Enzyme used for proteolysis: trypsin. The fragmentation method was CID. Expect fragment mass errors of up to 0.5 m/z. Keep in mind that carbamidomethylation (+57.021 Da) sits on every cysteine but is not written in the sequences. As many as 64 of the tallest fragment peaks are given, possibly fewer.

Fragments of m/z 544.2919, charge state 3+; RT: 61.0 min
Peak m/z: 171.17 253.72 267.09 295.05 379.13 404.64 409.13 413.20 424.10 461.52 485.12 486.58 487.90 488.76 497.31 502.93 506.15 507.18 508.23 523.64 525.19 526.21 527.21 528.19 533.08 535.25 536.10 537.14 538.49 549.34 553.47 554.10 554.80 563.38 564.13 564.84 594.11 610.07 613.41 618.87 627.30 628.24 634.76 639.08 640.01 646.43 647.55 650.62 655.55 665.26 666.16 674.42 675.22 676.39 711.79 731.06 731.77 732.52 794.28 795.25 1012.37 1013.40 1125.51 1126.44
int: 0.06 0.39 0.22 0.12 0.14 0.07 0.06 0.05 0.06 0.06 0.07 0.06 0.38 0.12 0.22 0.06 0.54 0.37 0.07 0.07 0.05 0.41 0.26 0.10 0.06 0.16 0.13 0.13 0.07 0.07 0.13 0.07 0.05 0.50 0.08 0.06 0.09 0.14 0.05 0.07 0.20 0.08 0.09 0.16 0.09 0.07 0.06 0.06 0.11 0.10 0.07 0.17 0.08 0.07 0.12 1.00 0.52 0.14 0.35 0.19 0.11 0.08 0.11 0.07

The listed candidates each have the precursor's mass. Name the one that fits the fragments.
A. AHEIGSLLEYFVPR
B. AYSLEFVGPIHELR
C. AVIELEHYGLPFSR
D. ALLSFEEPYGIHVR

AVIELEHYGLPFSR, choice C.

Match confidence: confident
Matched peaks: 731.06 y12 2+, 506.15 y4, 563.38 b10 2+, 526.21 b5, 253.72 y4 2+, 487.90 y12 3+, 627.30 a6, 674.42 y11 2+, 610.07 y10 2+, 553.47 y9 2+, 1012.37 b9, 1125.51 b10, 655.55 b6, 1013.40 b9 iso1, 1126.44 b10 iso1, 538.49 prec-H2O 3+, 409.13 y3, 171.17 b2, 413.20 b4